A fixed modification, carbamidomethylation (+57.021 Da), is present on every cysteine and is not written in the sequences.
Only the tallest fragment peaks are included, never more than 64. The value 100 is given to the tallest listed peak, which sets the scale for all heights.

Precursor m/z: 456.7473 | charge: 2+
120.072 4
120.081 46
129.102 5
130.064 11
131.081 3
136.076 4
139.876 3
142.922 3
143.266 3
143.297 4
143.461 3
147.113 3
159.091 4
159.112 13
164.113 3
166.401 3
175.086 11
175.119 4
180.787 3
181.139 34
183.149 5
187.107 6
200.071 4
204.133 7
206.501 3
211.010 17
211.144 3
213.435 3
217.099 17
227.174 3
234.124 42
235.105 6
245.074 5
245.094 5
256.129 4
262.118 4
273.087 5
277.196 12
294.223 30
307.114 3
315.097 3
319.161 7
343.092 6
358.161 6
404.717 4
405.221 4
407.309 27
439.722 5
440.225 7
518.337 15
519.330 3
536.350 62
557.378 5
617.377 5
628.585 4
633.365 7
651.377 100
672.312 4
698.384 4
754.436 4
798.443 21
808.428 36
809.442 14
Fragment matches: 120.081 is F immonium | 164.113 is y1-NH3 | 181.139 is y1 | 227.174 is int. IL | 234.124 is a2 | 245.094 is b2-NH3 | 262.118 is b2 | 277.196 is y2-NH3 | 294.223 is y2 | 358.161 is int. DEI | 407.309 is y3 | 518.337 is y4-H2O | 536.350 is y4 | 633.365 is y5-H2O | 651.377 is y5 | 798.443 is y6
Proposed sequence: NFDEILR[Label:13C(6)]
Confidence: almost certain
Also possible: nothing close
PTMs: a heavy SILAC label on R7; Molecular formula: C34[13C]6H63N11O13; Calculated monoisotopic mass: 911.4808 Da; Error: -0.8 ppm; Matched intensity: 59%; Protein's organism: Homo sapiens; Neutral mass: 911.480 Da

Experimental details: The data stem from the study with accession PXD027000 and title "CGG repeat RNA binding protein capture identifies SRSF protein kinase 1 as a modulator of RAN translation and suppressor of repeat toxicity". The origin of the sample is Homo sapiens. Conditions of this sample: strain: HEK293T; material: cells; extract: FLAG pull-down of PP7-tagged RNA. Proteins were proteolysed with trypsin. The mass spectrometer used was Orbitrap Fusion, with HCD as the fragmentation method.